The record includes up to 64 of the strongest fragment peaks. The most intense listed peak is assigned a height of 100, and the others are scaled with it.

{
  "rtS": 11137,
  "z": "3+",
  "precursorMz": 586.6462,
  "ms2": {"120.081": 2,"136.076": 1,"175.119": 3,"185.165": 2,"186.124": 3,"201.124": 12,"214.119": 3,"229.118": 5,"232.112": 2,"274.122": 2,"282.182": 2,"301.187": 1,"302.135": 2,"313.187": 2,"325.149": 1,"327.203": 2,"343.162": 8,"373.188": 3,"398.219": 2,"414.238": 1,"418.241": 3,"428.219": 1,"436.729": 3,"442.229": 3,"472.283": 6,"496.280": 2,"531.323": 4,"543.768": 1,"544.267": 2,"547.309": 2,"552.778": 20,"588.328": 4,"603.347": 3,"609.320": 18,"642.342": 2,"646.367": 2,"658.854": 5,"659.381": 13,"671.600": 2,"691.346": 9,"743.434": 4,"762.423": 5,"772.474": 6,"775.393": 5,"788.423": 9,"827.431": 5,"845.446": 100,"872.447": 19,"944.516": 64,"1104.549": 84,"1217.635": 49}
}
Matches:
1. DLNVVLC(+57.02)VGEQLKDR | very strong
Mods: carbamidomethylation on C7
Molecular formula: C74H128N22O25S
Theoretical neutral mass: 1756.9142 Da
Precursor mass error: +1.5 ppm
Matched intensity: 83%
Bond coverage: 12 of 14
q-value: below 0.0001
Residues whose order the peaks leave open: D1-L2, K13-D14
Ion assignments: y1 175.119 | NV-CO internal 186.124 | a2 201.124 | NV internal 214.119 | b2 229.118 | LC(+57.02) internal 274.122 | NVV internal 313.187 | b3-H2O 325.149 | LNV internal 327.203 | b3 343.162 | VLC(+57.02) internal 373.188 | a4 414.238 | y3 418.241 | b4 442.229 | y4 531.323 | y9-H2O²⁺ 543.768 | y9-NH3²⁺ 544.267 | y9²⁺ 552.778 | y10²⁺ 609.320 | y11²⁺ 658.854 | y5 659.381 | y6 788.423 | y7-H2O 827.431 | y7 845.446 | y8 944.516 | y9 1104.549 | y10 1217.635

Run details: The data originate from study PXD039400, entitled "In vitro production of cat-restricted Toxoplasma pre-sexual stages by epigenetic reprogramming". Species in the dataset: Homo sapiens and Toxoplasma gondii RH. For digestion, trypsin was used. The spectra were recorded on Q Exactive HF.